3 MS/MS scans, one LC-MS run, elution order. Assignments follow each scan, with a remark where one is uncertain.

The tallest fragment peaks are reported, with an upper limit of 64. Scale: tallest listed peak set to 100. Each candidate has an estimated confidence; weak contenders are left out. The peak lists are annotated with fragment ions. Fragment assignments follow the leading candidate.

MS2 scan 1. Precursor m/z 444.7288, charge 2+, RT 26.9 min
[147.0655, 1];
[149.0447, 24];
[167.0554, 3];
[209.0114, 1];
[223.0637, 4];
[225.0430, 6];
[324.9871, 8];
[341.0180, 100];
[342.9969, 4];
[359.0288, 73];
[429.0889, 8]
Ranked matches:
#1 HIQYGNR selected as M+1 | 40%

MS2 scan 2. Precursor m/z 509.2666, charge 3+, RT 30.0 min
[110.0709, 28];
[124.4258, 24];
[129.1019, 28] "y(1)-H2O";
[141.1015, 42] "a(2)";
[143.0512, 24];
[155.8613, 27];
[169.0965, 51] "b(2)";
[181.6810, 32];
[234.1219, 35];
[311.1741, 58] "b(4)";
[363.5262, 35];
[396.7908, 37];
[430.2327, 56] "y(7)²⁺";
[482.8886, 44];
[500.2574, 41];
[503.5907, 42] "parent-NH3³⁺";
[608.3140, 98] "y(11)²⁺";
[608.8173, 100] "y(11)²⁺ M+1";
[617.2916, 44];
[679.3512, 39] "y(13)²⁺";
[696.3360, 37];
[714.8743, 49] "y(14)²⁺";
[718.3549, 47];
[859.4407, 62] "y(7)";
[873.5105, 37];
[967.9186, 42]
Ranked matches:
#1 PAAAPASTPQKTEEK | 85%

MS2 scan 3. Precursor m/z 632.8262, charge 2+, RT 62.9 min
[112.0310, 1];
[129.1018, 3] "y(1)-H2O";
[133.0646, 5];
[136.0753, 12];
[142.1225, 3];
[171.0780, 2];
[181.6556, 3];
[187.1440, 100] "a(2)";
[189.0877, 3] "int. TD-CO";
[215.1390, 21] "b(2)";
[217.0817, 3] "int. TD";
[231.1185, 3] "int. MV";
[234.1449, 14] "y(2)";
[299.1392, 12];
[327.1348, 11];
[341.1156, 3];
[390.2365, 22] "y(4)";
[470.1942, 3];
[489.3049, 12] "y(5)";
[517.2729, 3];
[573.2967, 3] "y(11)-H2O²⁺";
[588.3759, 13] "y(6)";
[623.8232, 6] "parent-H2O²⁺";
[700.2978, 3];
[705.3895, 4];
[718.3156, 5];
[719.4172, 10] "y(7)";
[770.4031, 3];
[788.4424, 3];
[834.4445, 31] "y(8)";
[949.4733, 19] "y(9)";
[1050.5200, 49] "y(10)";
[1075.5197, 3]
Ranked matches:
#1 TLTDN[+0.9840]MVVGVSK | 99%

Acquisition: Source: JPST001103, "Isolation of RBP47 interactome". Species: Arabidopsis thaliana. Experimental condition: material: leaf; extract: anti-GFP immunoprecipitate, on-bead tryptic digest. Proteolytic enzyme: trypsin. The spectra were recorded on LTQ Orbitrap.